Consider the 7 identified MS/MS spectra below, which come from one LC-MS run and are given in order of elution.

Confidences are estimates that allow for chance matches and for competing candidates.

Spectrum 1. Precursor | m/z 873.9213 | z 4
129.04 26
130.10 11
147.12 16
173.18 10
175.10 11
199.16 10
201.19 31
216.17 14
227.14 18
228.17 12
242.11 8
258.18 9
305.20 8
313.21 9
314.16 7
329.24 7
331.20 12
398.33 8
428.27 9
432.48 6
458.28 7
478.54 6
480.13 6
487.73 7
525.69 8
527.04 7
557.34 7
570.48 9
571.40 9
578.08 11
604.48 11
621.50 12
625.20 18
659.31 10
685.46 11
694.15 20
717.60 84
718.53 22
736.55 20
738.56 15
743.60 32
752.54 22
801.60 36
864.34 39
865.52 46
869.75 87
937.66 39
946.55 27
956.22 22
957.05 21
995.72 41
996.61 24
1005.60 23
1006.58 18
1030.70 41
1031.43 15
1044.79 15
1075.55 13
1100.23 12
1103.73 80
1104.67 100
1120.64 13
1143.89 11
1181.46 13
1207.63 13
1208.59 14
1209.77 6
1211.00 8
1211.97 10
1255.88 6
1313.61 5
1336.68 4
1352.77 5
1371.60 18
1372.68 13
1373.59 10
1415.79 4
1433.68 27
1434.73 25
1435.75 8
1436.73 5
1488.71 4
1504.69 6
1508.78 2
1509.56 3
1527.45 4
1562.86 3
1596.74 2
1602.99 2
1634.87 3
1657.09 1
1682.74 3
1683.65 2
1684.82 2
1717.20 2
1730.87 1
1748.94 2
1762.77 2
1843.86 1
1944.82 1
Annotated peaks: 147.12 y1 +K, 864.34 y7, 1120.64 y10 +GAQ, 1207.63 y11 +S, 604.48 y11^2, 1336.68 y12 +E, 1433.68 y13 +P, 717.60 y13^2, 1562.86 y14 +E, 1762.77 y16 +EA, 995.72 y18^2 +VQ, 1682.74 y30^2, 331.20 b3 +QDS, 752.54 b13^2, 1602.99 b14 +V, 1730.87 b15 +Q, 865.52 b15^2, 1030.70 b18^2 +EAE, 1143.89 b20^2 +PE, 129.04 y1-H2O, 1415.79 y13-H2O, 1100.23 y20-H2O^2, 227.14 b2-NH3, 313.21 b3-H2O, 428.27 b4-NH3, 216.17 a2, 869.75 precursor-H2O^4, 1434.73 y13+i
Candidate: QDSNRSEKETTQVVQEAEPESGAQPRPGYFK
How sure: strong, 90%
Not ruled out: -
Mass error: +0.2 ppm | Order not fixed by the main ion series: D2-S3, N4-V13, E16-A17, G22-Q24, P25-F30

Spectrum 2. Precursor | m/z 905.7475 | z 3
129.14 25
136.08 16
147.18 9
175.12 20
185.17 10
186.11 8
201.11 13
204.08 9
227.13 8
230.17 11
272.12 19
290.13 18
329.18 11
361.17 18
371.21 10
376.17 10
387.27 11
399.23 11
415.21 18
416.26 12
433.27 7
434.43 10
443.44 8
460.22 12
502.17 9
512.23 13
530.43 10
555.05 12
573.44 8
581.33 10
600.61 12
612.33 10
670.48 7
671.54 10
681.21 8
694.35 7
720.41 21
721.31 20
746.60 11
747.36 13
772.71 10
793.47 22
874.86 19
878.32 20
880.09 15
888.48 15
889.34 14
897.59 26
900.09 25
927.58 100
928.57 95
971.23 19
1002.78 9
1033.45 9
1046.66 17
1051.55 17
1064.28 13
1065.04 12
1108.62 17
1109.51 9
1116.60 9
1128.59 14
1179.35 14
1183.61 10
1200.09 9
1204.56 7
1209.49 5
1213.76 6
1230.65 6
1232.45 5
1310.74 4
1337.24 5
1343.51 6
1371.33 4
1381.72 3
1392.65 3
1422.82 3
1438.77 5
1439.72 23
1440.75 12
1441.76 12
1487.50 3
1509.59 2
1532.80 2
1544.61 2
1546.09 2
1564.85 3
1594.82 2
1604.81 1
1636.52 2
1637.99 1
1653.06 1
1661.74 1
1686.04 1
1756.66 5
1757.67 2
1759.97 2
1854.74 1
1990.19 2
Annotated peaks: 175.12 y1 +R, 612.33 y4 +HHY, 434.43 y7^2 +PSA, 1051.55 y9 +PS, 1108.62 y10 +G, 555.05 y10^2, 1439.72 y13 +PYA, 720.41 y13^2, 927.58 y17^2, 971.23 y18^2 +S, 1064.28 y20^2 +DA, 1128.59 y21^2 +E, 1213.76 y23^2 +AV, 290.13 b3 +MSA, 361.17 b4 +A, 460.22 b5 +V, 1033.45 y9-H2O, 1204.56 y23-H2O^2, 201.11 b2-H2O, 272.12 b3-H2O, 900.09 precursor-H2O^3, 136.08 imm Y, 1109.51 y10+i, 1440.75 y13+i
Candidate: MSAAVEDASPPGYPYAGPSPSAHHYR
How sure: very strong, 99%
Not ruled out: -
Mass error: +0.9 ppm | Order not fixed by the main ion series: M1-A3, D7-A8, P10-Y13, P14-A16, P18-S19, P20-A22, H23-Y25

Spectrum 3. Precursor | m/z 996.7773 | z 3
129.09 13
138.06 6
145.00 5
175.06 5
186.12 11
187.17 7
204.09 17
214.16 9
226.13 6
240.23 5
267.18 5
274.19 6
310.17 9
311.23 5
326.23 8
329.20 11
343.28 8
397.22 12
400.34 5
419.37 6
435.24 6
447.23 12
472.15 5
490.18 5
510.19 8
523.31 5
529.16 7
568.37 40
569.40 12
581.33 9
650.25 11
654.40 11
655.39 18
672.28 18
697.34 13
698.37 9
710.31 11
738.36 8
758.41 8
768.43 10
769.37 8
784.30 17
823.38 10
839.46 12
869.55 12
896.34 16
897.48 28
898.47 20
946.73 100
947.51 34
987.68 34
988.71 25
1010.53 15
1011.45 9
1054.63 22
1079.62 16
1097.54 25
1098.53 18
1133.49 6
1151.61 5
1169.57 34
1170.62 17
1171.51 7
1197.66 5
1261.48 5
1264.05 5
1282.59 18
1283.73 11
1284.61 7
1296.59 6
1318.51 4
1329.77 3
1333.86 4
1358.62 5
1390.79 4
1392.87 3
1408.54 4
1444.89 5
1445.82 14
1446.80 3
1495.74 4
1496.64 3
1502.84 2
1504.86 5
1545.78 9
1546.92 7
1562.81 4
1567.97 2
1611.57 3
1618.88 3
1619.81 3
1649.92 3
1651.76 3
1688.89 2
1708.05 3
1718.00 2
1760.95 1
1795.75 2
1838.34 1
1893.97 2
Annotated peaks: 204.09 y2 +GK, 435.24 y5 +GSS, 326.23 y7^2 +SE, 738.36 y8 +S, 839.46 y9 +T, 1197.66 y13, 1408.54 y16 +GGP, 1495.74 y17 +S, 946.73 y21^2, 267.18 b2 +HE, 655.39 b6, 784.30 b7 +E, 897.48 b8 +I, 1010.53 b9 +L, 1097.54 b10 +S, 896.34 b18^2, 1169.57 b24^2, 129.09 y1-H2O, 186.12 y2-H2O, 274.19 y3-NH3, 1079.62 b10-H2O, 1562.81 b15-H2O, 310.17 a3, 869.55 a8, 898.47 b8+i, 1011.45 b9+i, 1098.53 b10+i, 1496.64 y17+i
Candidate: HEATSEEILSPPSDSGGPDGSVTSSEGSSGK
How sure: strong, 90%
Not ruled out: -
Mass error: -0.5 ppm | Order not fixed by the main ion series: H1-E2, A3-E6, P11-D14, G16-P18, D19-V22, S25-E26, G27-S29, G30-K31

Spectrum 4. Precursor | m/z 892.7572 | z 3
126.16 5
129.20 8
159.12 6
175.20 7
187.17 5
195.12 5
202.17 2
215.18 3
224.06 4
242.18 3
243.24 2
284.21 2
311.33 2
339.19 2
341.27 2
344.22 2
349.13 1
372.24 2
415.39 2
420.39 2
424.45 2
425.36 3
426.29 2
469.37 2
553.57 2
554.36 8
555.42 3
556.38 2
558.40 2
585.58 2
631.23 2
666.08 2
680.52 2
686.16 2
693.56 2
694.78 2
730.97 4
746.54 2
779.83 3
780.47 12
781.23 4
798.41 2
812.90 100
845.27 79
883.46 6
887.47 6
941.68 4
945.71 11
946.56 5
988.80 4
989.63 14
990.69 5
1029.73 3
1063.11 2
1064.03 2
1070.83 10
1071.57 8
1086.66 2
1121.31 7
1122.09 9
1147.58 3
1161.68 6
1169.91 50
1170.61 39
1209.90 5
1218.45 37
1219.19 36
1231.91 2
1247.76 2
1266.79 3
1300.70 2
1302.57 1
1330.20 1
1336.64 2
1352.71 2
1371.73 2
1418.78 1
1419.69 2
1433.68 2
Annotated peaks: 175.20 y1 +R, 425.36 y3 +HL, 554.36 y4 +E, 945.71 y16^2, 1070.83 y18^2 +YS, 1121.31 y19^2 +T, 1169.91 y20^2 +P, 780.47 y20^3, 1218.45 y21^2 +P, 1266.79 y22^2 +P, 242.18 b3 +GSP, 224.06 b3-H2O, 555.42 y4+i
Candidate: GSPPPTYSPSMRPTYMSVADEHLR
How sure: very strong, 99%
Not ruled out: -
Mass error: +1.0 ppm | Order not fixed by the main ion series: G1-S2, Y7-S8, P9-D20, H22-L23

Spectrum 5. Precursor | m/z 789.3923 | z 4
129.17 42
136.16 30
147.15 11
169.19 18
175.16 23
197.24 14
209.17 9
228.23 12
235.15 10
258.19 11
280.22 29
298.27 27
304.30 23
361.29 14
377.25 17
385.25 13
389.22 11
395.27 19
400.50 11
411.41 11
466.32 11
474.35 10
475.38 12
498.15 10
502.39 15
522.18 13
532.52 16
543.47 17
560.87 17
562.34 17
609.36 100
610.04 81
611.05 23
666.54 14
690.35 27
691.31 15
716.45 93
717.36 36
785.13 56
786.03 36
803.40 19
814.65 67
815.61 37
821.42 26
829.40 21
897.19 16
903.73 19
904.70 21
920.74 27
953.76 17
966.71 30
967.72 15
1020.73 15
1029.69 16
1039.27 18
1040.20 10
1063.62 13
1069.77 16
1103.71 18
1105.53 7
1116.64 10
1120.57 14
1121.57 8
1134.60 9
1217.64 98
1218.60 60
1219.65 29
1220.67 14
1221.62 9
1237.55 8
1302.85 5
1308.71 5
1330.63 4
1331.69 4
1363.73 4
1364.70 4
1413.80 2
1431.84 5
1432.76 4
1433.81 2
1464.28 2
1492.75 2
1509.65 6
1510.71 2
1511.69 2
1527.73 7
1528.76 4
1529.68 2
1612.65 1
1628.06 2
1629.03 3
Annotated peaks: 175.16 y1 +R, 304.30 y2 +E, 716.45 y6, 829.40 y7 +L, 1063.62 y9 +PH, 532.52 y9^2, 1120.57 y10 +G, 560.87 y10^2, 1217.64 y11 +P, 1330.63 y12 +I, 1431.84 y13 +T, 1628.06 y15 +PV, 814.65 y15^2, 543.47 y15^3, 1039.27 y20^2, 1103.71 y21^2 +E, 897.19 y26^3, 258.19 b2 +EQ, 395.27 b3 +H, 466.32 b4 +A, 821.42 b8, 411.41 b8^2, 475.38 b9^2 +K, 1364.70 b14, 1527.73 b15 +Y, 377.25 b3-H2O, 562.34 b5-H2O, 690.35 b7-H2O, 803.40 b8-H2O, 1509.65 b15-H2O, 966.71 y28^3 or y8, 785.13 precursor-H2O^4, 136.16 imm Y, 717.36 y6+i, 1121.57 y10+i, 1218.60 y11+i, 1331.69 y12+i, 1432.76 y13+i, 1528.76 b15+i
Candidate: EQHANGALKEGDGGYPVTIPGPHLPVSEER
How sure: very strong, 99%
Not ruled out: -
Mass error: -2.5 ppm | Order not fixed by the main ion series: E1-Q2, N5-L8, G11-G14, P16-V17, P22-H23, P25-E28

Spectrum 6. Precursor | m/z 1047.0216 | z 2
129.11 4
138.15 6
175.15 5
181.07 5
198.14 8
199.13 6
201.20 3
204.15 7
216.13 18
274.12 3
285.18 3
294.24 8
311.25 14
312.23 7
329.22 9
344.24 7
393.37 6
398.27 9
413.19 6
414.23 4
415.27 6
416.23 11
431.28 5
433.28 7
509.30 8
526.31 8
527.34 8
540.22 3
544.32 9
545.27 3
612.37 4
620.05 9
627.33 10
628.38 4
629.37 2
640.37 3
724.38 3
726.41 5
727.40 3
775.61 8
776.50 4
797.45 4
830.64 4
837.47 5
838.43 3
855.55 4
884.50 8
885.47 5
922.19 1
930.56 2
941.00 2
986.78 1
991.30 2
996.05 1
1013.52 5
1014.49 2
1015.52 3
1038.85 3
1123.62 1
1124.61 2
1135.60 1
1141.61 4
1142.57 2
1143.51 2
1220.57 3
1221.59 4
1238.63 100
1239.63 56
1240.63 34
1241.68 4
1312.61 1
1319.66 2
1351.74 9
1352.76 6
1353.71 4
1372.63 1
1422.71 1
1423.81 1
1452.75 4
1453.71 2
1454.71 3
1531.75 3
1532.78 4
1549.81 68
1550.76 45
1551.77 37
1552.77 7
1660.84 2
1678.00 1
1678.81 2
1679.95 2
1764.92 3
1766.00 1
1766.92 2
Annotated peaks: 175.15 y1 +R, 393.37 y3 +SM, 540.22 y4 +F, 627.33 y5 +S, 726.41 y6 +V, 797.45 y7 +A, 884.50 y8 +S, 1013.52 y9 +E, 1141.61 y10 +Q, 1238.63 y11 +P, 620.05 y11^2, 1351.74 y12 +L, 1452.75 y13 +T, 1549.81 y14 +P, 775.61 y14^2, 1764.92 y16 +SQ, 201.20 b2 +LS, 329.22 b3 +Q, 416.23 b4 +S, 544.32 b5 +Q, 855.55 b8 +PTL, 1123.62 y10-H2O, 1124.61 y10-NH3, 1220.57 y11-H2O, 1221.59 y11-NH3, 1531.75 y14-H2O, 1532.78 y14-NH3, 1660.84 y15-NH3, 311.25 b3-H2O, 398.27 b4-H2O, 526.31 b5-H2O, 724.38 b7-H2O, 837.47 b8-H2O, 545.27 b5+i, 628.38 y5+i, 885.47 y8+i, 1014.49 y9+i, 1142.57 y10+i, 1239.63 y11+i, 1352.76 y12+i, 1453.71 y13+i, 1550.76 y14+i, 1766.00 y16+i
Candidate: LSQSQPTLPQESAVSFSMR
How sure: very strong, 99%
Not ruled out: -
Mass error: +1.3 ppm | Order not fixed by the main ion series: L1-S2, S17-M18

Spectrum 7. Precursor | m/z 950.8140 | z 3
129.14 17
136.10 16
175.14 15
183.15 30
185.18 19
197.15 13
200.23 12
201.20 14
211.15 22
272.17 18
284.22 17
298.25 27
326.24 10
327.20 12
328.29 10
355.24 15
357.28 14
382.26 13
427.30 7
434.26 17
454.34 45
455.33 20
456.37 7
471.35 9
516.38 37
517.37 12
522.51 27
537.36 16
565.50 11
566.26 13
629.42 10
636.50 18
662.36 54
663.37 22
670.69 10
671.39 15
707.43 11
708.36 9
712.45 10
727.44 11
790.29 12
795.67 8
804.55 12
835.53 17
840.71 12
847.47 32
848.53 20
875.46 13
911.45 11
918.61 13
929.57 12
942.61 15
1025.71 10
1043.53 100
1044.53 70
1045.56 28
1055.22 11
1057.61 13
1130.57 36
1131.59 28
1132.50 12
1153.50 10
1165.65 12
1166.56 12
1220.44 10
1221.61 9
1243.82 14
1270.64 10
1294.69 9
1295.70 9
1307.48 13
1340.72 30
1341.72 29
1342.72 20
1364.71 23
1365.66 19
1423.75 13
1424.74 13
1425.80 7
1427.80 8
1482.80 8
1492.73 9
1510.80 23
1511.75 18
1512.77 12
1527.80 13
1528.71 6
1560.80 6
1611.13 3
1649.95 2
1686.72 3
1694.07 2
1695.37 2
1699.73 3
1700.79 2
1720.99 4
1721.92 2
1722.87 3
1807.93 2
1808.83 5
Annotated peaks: 175.14 y1 +R, 434.26 y4 +GMA, 662.36 y6 +PM, 790.29 y7 +Q, 847.47 y8 +G, 1043.53 y10 +PV, 522.51 y10^2, 1130.57 y11 +S, 1243.82 y12 +L, 1340.72 y13 +P, 1427.80 y14 +S, 327.20 b3 +GRI, 537.36 b5 +PI, 636.50 b6 +V, 707.43 b7 +A, 835.53 b8 +Q, 1165.65 b11 +NSE, 1294.69 b12 +E, 1423.75 b13 +E, 712.45 b13^2, 1510.80 b14 +S, 804.55 b15^2 +P, 1720.99 b16 +L, 1807.93 b17 +S, 942.61 y18-H2O^2, 197.15 b2-NH3, 795.67 b15-H2O^2, 663.37 y6+i, 848.53 y8+i, 1044.53 y10+i, 1131.59 y11+i, 1295.70 b12+i, 1341.72 y13+i, 1424.74 b13+i, 1511.75 b14+i, 1721.92 b16+i
Candidate: GRIPIVAQNSEEESPLSPVGQPMGMAR
How sure: very strong, 99%
Not ruled out: -
Mass error: +1.3 ppm | Order not fixed by the main ion series: G1-I3, P4-I5, N9-E11, P18-V19, P22-M23, G24-A26

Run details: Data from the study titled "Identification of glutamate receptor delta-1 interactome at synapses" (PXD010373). Material from Mus musculus was analysed. Synaptic membranes from P15 brains; IP with anti-GluD1 or rabbit IgG cross-linked to protein G magnetic beads; on-bead trypsin/LysC digestion, C18 StageTip; nanoLC C18 50 cm, 100 min gradient; Orbitrap Fusion, HCD, ion trap MS/MS. Conditions of this sample: strain: Swiss; material: brain synaptic membrane fraction; time: postnatal day 15; extract: immunoprecipitation, on-bead tryptic digest. Protease: trypsin. Fragment spectra were generated by HCD and measured on Orbitrap Fusion Lumos. Expect fragment mass errors of up to 0.5 m/z.